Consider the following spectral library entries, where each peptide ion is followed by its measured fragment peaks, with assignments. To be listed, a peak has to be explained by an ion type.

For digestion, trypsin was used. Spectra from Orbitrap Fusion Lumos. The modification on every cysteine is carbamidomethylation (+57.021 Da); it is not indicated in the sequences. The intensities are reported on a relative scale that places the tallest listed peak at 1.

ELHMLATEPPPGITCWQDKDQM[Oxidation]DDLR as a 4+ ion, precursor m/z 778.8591
* peak(102.055, 0.05) = a(1)
* peak(110.071, 0.05) = imm(H)
* peak(155.081, 0.05) = internal PG
* peak(159.092, 0.03) = imm(W)
* peak(175.118, 0.05) = y(1)
* peak(195.112, 0.04) = internal PP
* peak(227.102, 0.06) = internal EP
* peak(268.165, 0.03) = internal PGI
* peak(269.106, 0.05) = internal HM
* peak(288.202, 0.49) = y(2)
* peak(362.182, 0.08) = b(3)-H2O
* peak(365.219, 0.03) = internal PPGI
* peak(380.191, 0.31) = b(3)
* peak(403.229, 0.06) = y(3)
* peak(483.234, 0.04) = a(4)
* peak(493.223, 0.07) = b(4)-H2O
* peak(511.232, 0.23) = b(4)
* peak(606.306, 0.08) = b(5)-H2O
* peak(624.317, 0.21) = b(5)
* peak(695.352, 0.24) = b(6)
* peak(729.349, 0.05) = y(6)-CH4SO
* peak(793.350, 0.09) = y(6)
* peak(796.402, 0.10) = b(7)
* peak(844.382, 0.06) = y(7)-CH4SO
* peak(897.449, 0.04) = a(8)
* peak(907.432, 0.24) = b(8)-H2O
* peak(925.442, 0.25) = b(8)
* peak(948.919, 0.08) = y(15)^2
* peak(972.471, 0.07) = y(8)-CH4SO
* peak(988.924, 0.03) = y(16)-NH3^2
* peak(1036.469, 0.09) = y(8)
* peak(1087.500, 0.09) = y(9)-CH4SO
* peak(1094.483, 0.06) = y(18)^2
* peak(1151.503, 0.06) = y(9)
* peak(1215.557, 0.03) = b(21)-H2O^2
* peak(1279.553, 0.06) = y(10)
* peak(1625.677, 0.06) = y(12)
* peak(1726.710, 0.13) = y(13)
* peak(1832.818, 0.09) = y(15)-CH4SO
* peak(1929.871, 0.67) = y(16)-CH4SO
* peak(1993.867, 1.00) = y(16)
* peak(2026.926, 0.58) = y(17)-CH4SO
* peak(2090.922, 1.00) = y(17)
* peak(2123.972, 0.08) = y(18)-CH4SO
* peak(2187.979, 0.23) = y(18)
Estimated confidence: 99%

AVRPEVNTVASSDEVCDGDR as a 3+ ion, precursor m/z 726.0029
* peak(143.117, 0.05) = a(2)
* peak(175.118, 0.52) = y(1)
* peak(327.211, 0.06) = b(3)
* peak(347.167, 0.29) = y(3)
* peak(462.192, 0.07) = y(4)
* peak(553.309, 0.11) = b(5)
* peak(622.222, 0.37) = y(5)
* peak(652.379, 0.14) = b(6)
* peak(721.291, 0.27) = y(6)
* peak(749.382, 0.13) = b(7)-NH3
* peak(766.419, 0.30) = b(7)
* peak(849.456, 0.63) = b(8)-H2O
* peak(867.466, 1.00) = b(8)
* peak(938.540, 0.17) = a(9)
* peak(965.362, 0.16) = y(8)
* peak(966.537, 0.15) = b(9)
* peak(1037.569, 0.11) = b(10)
* peak(1052.406, 0.13) = y(9)
* peak(1139.425, 0.28) = y(10)
* peak(1210.457, 0.59) = y(11)
Estimated confidence: 99%

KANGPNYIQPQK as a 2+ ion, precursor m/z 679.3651
* peak(101.071, 0.07) = imm(Q)
* peak(129.102, 0.32) = y(1)-H2O
* peak(130.086, 0.07) = y(1)-NH3
* peak(147.112, 0.09) = y(1)
* peak(198.124, 0.09) = internal QP-CO
* peak(200.140, 0.04) = b(2)
* peak(226.118, 0.41) = internal QP
* peak(257.160, 0.07) = y(2)-H2O
* peak(258.144, 0.11) = y(2)-NH3
* peak(275.172, 0.10) = y(2)
* peak(314.183, 0.05) = b(3)
* peak(371.207, 0.05) = b(4)
* peak(372.223, 1.00) = y(3)
* peak(482.272, 0.11) = y(4)-H2O
* peak(483.260, 0.21) = y(4)-NH3
* peak(500.283, 0.07) = y(4)
* peak(582.301, 0.10) = b(6)
* peak(728.336, 0.06) = b(7)-NH3
* peak(745.362, 0.20) = b(7)
* peak(841.414, 0.07) = b(8)-NH3
* peak(858.444, 0.31) = b(8)
* peak(969.479, 0.17) = b(9)-NH3
* peak(986.510, 0.62) = b(9)
* peak(1044.558, 0.13) = y(9)
* peak(1158.586, 0.07) = y(10)
* peak(1229.621, 0.12) = y(11)
Estimated confidence: 99%